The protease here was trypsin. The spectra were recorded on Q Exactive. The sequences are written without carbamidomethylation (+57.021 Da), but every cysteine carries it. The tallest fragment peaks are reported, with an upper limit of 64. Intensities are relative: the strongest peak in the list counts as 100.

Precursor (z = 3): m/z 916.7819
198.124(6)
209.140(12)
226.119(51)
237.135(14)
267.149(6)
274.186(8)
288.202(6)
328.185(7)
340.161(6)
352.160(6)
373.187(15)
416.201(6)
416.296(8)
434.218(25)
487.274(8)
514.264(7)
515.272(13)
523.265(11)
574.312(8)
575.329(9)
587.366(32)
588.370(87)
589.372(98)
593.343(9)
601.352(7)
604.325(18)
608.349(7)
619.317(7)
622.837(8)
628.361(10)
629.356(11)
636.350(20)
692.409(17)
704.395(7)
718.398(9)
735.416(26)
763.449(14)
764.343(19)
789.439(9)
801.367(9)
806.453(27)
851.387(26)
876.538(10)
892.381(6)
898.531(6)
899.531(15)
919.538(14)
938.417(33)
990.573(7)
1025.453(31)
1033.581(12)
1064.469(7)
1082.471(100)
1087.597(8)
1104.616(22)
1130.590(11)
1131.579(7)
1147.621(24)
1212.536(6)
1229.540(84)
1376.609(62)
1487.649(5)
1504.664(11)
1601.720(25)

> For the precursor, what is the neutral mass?
Applying (m/z − 1.00728) × 3 yields 2747.324 Da.

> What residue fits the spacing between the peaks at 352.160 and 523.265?
Between the peaks lies a gap of 171.105, matching lysine (K) with carbamylation, for which the residue mass is 171.101.

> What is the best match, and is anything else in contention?
#1 HVDK(carb)LVALNNPQFFGSSSCGLCVR, fairly confident

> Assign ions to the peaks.
1082.471 is y10 | 1229.540 is y11 | 1376.609 is y12 | 226.119 is int(PQ) | 938.417 is y8 | 1025.453 is y9 | 806.453 is b7 | 735.416 is b6 | 851.387 is y7 | 434.218 is y3 | 1601.720 is y14 | 1147.621 is b10 | 636.350 is b5 | 604.325 is y5 | 373.187 is int(PQF) | 237.135 is b2 | 919.538 is b8 | 1033.581 is b9 | 209.140 is a2 | 1504.664 is y13 | 523.265 is b4 | 1130.590 is b10-NH3 | 801.367 is y14++ | 574.312 is b10++ | 274.186 is y2 | 622.837 is b11++ | 619.317 is b5-NH3 | 1064.469 is y10-H2O | 608.349 is a5 | 198.124 is int(PQ-CO) | 340.161 is int(NPQ) | 352.160 is b3 | 1487.649 is y13-NH3